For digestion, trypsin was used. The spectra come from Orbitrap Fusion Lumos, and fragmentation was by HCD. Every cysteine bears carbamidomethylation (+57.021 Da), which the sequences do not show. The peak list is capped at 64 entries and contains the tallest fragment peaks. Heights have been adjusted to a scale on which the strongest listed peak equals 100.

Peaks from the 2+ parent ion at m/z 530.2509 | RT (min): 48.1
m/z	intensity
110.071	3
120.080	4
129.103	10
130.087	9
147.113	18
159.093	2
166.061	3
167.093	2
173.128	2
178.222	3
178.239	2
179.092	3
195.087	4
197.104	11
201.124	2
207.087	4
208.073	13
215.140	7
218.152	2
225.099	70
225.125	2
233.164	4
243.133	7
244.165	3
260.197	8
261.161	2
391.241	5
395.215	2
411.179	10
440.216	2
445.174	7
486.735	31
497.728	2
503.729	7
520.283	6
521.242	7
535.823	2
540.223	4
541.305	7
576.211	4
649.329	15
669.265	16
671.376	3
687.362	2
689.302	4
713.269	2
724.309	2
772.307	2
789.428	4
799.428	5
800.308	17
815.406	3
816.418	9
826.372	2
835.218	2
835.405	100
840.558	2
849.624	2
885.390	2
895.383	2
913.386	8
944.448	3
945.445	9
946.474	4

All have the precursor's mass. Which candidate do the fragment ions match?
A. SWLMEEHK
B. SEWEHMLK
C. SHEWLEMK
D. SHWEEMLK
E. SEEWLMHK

Option D, SHWEEMLK. For the b and y ions, the match counts are 3 for A, 7 for B, 7 for C, 13 for D and 3 for E.

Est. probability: 99%
Labelled peaks:
110.07	immonium H
129.10	y1-H2O
130.09	y1-NH3
147.11	y1
159.09	immonium W
197.10	a2
207.09	b2-H2O
225.10	b2
260.20	y2
391.24	y3
411.18	b3
445.17	internal WEE
486.74	y7^2
520.28	y4
521.24	p-H2O^2
540.22	b4
576.21	internal WEEM
649.33	y5
669.27	b5
772.31	a6
800.31	b6
835.41	y6
885.39	a7
895.38	b7-H2O
913.39	b7